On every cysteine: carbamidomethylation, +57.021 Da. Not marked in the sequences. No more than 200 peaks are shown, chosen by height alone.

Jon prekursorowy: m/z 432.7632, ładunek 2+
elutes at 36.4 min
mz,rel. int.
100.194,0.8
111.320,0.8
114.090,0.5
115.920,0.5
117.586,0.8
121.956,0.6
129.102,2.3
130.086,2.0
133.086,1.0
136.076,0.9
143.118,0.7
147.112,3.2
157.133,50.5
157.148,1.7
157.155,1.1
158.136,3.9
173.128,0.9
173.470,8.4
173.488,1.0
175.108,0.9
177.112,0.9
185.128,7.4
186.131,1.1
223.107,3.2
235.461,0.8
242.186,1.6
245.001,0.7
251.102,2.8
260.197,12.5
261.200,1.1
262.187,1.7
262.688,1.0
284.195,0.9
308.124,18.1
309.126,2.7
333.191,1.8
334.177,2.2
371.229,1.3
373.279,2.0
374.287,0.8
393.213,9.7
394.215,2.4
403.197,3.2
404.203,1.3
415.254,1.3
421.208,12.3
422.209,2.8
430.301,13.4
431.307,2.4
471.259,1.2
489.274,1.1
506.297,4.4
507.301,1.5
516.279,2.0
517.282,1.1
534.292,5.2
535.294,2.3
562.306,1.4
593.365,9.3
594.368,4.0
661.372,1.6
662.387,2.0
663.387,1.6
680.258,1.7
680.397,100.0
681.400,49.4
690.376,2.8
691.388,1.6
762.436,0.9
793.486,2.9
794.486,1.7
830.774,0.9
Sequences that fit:
* AISYGLLK (confidence 0.99)
PTMs: none
Calculated mass: 863.5117 Da
Explained intensity: 81%
Bonds covered: 7 of 7
Protein match: Pyruvate kinase (pyk1, B6K173)
Residues: 478-485
Taxon: Schizosaccharomyces japonicus
Residues whose order the peaks leave open: none
Peak identities:
147.112	y1 +K
260.197	y2 +L
373.279	y3 +L
430.301	y4 +G
593.365	y5 +Y
680.397	y6 +S
793.486	y7 +I
185.128	b2 +AI
129.102	y1-18
130.086	y1-17
242.186	y2-18
662.387	y6-18
157.133	a2
223.107	internal SY-28
251.102	internal SY
284.195	internal GLL
308.124	internal SYG
334.177	internal YGL
421.208	internal ISYG
136.076	immonium Y
158.136	a2 M+1
186.131	b2 M+1
261.200	y2 M+1
309.126	internal SYG M+1
422.209	internal ISYG M+1
431.307	y4 M+1
594.368	y5 M+1
663.387	y6-18 M+1
681.400	y6 M+1
794.486	y7 M+1

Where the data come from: The material is from Schizosaccharomyces japonicus. The study asks which proteins stably or transiently associate with the nuclear poly(A)-binding protein Pab2 in fission yeast Schizosaccharomyces japonicus, as part of work on Pab2's role in centromeric heterochromatin. Biotinylated proteins from a strain expressing Pab2-TurboID were compared with those from the untagged parental strain. Recorded for this sample: material: vegetative cells; genotype: Pab2-TurboID fusion; treatment: bait: Pab2-TurboID proximity labeling; extract: streptavidin enrichment of biotinylated proteins. Proteolysis: trypsin. Instrument = Orbitrap Fusion; fragmentation = HCD.